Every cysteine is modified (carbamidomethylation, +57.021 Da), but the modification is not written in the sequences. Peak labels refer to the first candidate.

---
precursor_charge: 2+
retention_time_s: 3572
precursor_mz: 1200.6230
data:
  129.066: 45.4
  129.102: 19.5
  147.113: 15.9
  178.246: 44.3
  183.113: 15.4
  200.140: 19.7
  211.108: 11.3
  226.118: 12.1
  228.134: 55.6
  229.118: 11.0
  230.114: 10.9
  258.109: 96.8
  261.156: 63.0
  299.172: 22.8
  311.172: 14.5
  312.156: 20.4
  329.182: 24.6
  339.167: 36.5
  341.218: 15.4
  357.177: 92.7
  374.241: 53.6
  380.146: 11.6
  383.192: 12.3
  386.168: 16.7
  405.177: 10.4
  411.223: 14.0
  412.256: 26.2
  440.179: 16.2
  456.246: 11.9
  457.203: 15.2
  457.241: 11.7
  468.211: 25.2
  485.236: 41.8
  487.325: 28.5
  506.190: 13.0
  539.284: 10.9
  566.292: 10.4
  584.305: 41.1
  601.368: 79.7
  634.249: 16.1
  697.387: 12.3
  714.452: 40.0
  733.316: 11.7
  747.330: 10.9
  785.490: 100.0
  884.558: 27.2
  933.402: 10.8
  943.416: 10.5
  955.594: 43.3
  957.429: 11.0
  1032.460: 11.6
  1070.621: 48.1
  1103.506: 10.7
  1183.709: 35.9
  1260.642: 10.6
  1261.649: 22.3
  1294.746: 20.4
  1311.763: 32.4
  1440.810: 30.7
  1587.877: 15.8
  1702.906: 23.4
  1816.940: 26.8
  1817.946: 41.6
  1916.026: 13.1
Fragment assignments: [(147.113, "y1 +K"), (261.156, "y2 +N"), (374.241, "y3 +L"), (487.325, "y4 +I"), (601.368, "y5 +N"), (714.452, "y6 +L"), (785.490, "y7 +A"), (884.558, "y8 +V"), (955.594, "y9 +A"), (1070.621, "y10 +D"), (1183.709, "y11 +L"), (1311.763, "y12 +Q"), (1440.810, "y13 +E"), (1587.877, "y14 +F"), (1702.906, "y15 +D"), (1816.940, "y16 +N"), (1916.026, "y17 +V"), (129.066, "b2 +GA"), (258.109, "b3 +E"), (357.177, "b4 +V"), (485.236, "b5 +Q"), (584.305, "b6 +V"), (129.102, "y1-H2O"), (1294.746, "y12-NH3"), (339.167, "b4-H2O"), (468.211, "b5-NH3"), (566.292, "b6-H2O"), (943.416, "b9-NH3"), (230.114, "a3"), (329.182, "a4"), (457.241, "a5"), (200.140, "int VQ-CO"), (211.108, "int EV-H2O"), (228.134, "int VQ"), (229.118, "int EV"), (299.172, "int ALN"), (341.218, "int LNI"), (405.177, "int FEQ"), (412.256, "int ALNI"), (456.246, "int EVQV"), (457.203, "int QVND"), (506.190, "int NDFE"), (1817.946, "y16 13C")]
Candidates, best first:
#1 GAEVQVNDFEQLDAVALNILNK	99%
Modified residues: none
Elemental formula: C105H170N28O36
Calculated mass: 2399.2333 Da
Precursor mass error: -0.8 ppm
Residues whose order the peaks leave open: G1-A2

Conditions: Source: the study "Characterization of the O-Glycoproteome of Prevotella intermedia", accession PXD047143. In terms of species, the sample is from Prevotella intermedia ATCC 25611 = DSM 20706. Experimental condition: strain: ATCC 25611. The peptides come from proteins digested with trypsin. Spectra from Orbitrap Fusion Lumos.